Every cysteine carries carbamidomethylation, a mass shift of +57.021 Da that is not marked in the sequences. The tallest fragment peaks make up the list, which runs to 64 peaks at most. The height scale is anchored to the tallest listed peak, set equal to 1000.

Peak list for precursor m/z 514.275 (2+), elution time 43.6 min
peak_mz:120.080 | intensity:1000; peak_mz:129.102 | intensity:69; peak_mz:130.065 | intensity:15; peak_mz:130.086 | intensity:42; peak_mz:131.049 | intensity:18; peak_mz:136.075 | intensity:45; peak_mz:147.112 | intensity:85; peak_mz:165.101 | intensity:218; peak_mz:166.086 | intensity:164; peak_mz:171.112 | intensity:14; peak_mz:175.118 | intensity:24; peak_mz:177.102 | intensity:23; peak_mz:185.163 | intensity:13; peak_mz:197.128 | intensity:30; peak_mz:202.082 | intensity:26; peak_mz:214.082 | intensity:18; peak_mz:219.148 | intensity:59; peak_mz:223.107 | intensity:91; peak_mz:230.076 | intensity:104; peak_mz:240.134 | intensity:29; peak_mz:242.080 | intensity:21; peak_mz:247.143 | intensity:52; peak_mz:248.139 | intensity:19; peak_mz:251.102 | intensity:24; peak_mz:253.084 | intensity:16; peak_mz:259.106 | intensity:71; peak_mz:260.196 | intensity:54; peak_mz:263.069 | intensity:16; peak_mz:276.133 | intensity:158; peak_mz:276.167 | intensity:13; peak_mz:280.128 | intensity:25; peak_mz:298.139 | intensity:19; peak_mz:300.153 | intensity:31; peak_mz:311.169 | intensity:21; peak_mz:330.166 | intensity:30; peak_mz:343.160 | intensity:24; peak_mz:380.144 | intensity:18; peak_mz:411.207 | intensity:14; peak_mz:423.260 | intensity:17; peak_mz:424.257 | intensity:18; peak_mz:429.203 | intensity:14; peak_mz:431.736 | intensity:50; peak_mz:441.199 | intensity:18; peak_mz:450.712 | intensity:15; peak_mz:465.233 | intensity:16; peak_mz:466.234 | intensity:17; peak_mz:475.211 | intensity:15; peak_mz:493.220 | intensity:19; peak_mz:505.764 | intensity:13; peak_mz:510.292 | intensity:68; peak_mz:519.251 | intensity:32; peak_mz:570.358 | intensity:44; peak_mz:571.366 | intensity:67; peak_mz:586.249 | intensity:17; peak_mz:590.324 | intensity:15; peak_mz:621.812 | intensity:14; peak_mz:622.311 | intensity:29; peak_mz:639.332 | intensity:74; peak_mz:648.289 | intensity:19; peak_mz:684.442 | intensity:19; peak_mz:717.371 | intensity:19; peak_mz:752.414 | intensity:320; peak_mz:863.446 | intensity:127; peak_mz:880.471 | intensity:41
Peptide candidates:
1) FQLESYLK 99%
PTMs: none; Intensity explained: 64%; Bonds covered: 7 of 7; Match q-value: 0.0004; Measured neutral mass: 1026.535 Da; Residues the ladder does not order: none
Ions assigned: 120.080: Imm-F | 129.102: y1-H2O | 130.086: y1-NH3 | 136.075: Imm-Y | 147.112: y1 | 223.107: internal-SY-CO | 248.139: a2 | 251.102: internal-SY | 259.106: b2-NH3 | 260.196: y2 | 276.133: b2 | 330.166: internal-LES | 380.144: internal-ESY | 423.260: y3 | 431.736: y7-H2O++ | 505.764: precursor-NH3++ | 510.292: y4 | 622.311: y5-NH3 | 639.332: y5 | 752.414: y6 | 863.446: y7-NH3 | 880.471: y7

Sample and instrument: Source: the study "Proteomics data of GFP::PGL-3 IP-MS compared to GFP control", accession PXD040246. The sample comes from Caenorhabditis elegans. Digest: trypsin. The mass spectrometer used was Orbitrap Exploris 480, with HCD as the fragmentation method.